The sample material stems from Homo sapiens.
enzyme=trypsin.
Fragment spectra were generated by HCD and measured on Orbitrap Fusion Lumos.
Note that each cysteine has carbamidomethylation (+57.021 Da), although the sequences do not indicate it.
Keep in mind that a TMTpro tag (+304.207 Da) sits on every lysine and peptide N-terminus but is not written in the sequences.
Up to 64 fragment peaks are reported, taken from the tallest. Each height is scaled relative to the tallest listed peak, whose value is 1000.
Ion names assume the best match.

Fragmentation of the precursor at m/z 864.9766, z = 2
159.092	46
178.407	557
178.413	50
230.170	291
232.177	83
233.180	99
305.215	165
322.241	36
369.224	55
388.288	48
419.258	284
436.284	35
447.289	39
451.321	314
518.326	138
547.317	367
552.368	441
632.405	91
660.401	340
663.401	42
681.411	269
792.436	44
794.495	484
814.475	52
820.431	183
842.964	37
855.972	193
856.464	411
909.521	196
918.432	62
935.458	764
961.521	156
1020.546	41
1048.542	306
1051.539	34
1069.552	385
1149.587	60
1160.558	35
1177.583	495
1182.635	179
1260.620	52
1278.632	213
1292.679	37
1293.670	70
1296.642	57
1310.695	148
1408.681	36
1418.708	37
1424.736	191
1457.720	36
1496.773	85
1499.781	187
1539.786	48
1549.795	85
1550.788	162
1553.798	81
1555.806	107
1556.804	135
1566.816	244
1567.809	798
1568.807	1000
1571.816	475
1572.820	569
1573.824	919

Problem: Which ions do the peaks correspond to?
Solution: 451.321 y1; 552.368 y2; 681.411 y3; 794.495 y4; 909.521 y5; 1069.552 y6; 1182.635 y7; 1310.695 y8; 419.258 b1; 547.317 b2; 660.401 b3; 820.431 b4; 935.458 b5; 1048.542 b6; 1177.583 b7; 1278.632 b8; 663.401 y3-H2O; 1051.539 y6-H2O; 1292.679 y8-H2O; 1293.670 y8-NH3; 918.432 b5-NH3; 1160.558 b7-NH3; 1260.620 b8-H2O; 632.405 a3; 792.436 a4; 1020.546 a6; 1149.587 a7; 855.972 p-H2O++; 856.464 p-NH3++; 305.215 tag ion

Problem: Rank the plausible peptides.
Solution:
#1 NQLCDLETK - 0.99
Probably co-isolated: AAAPQAWAGPM[Oxidation]EEPPQAQAPPR (3+), giving 369.224 y3; 447.289 b2; 518.326 b3; 814.475 b6; 961.521 y9